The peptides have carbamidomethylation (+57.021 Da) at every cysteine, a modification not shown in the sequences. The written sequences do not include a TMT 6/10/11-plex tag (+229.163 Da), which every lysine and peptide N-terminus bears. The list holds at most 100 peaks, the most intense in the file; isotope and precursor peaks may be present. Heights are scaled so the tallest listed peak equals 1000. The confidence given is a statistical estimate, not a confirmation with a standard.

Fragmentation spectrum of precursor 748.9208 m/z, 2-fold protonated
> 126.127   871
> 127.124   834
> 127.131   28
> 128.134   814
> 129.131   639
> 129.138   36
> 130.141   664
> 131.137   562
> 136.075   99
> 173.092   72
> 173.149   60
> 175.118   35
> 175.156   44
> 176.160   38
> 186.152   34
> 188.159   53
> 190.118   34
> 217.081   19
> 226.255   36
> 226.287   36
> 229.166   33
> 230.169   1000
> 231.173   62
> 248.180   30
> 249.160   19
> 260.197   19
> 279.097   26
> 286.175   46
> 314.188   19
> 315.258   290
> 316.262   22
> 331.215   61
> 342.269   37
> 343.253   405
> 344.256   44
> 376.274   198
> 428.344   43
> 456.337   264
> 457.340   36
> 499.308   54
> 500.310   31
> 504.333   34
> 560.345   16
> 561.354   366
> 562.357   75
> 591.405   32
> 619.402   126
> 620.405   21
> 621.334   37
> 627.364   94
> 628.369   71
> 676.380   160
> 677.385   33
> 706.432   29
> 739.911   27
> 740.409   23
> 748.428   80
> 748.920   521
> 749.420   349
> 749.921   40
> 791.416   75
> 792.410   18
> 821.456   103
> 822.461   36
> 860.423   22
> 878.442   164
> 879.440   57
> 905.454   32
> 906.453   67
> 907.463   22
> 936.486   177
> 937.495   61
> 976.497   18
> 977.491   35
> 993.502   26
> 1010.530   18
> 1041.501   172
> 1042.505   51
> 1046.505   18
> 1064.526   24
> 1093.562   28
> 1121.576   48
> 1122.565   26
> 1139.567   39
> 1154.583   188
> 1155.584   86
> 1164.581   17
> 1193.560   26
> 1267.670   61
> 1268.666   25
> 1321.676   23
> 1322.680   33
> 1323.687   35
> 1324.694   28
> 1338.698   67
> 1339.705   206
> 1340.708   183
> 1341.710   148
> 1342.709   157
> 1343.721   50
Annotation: [(376.274, "y(1) +K"), (504.333, "y(2) +Q"), (561.354, "y(3) +G"), (676.380, "y(4) +D"), (878.442, "y(6) +SD"), (1041.501, "y(7) +Y"), (1154.583, "y(8) +L"), (343.253, "b(1) +I"), (456.337, "b(2) +L"), (619.402, "b(3) +Y"), (706.432, "b(4) +S"), (821.456, "b(5) +D"), (936.486, "b(6) +D"), (993.502, "b(7) +G"), (860.423, "y(6)-H2O"), (315.258, "a(1)"), (428.344, "a(2)"), (591.405, "a(3)"), (739.911, "p-H2O^2"), (748.920, "p^2"), (136.075, "Imm-Y"), (230.169, "cleaved tag"), (126.127, "tag reporter"), (127.124, "tag reporter"), (127.131, "tag reporter"), (128.134, "tag reporter"), (129.131, "tag reporter"), (129.138, "tag reporter"), (130.141, "tag reporter"), (131.137, "tag reporter"), (231.173, "cleaved tag iso1"), (316.262, "a(1) iso1"), (344.256, "b(1) iso1"), (457.340, "b(2) iso1"), (562.357, "y(3) iso1"), (620.405, "b(3) iso1"), (677.385, "y(4) iso1"), (740.409, "p-H2O^2 iso1"), (749.420, "p^2 iso1"), (749.921, "p^2 iso2"), (822.461, "b(5) iso1"), (879.440, "y(6) iso1"), (937.495, "b(6) iso1"), (1042.505, "y(7) iso1"), (1155.584, "y(8) iso1")]
Candidates, best first:
* ILYSDDGQK | 0.99
Molecular formula: C61[13C]8H111N13[15N]2O21
Theoretical neutral mass: 1495.8288 Da
Precursor error: -1.2 ppm
Explained intensity: 79%
Protein: Discoidin, CUB and LCCL domain-containing protein 2 (DCBLD2, Q96PD2)
Residues: 383-391
Species: Homo sapiens
Stretches of unproven order: none

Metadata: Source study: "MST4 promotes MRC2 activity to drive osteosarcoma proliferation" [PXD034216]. The analysed material came from Homo sapiens. Sample conditions: strain: SaOS-2; material: osteosarcoma cells; tmt mix: MST4 overexpression and empty vector control, three replicates each. Proteolysis: trypsin. For these measurements the instrument was Orbitrap Fusion and fragmentation was done by HCD.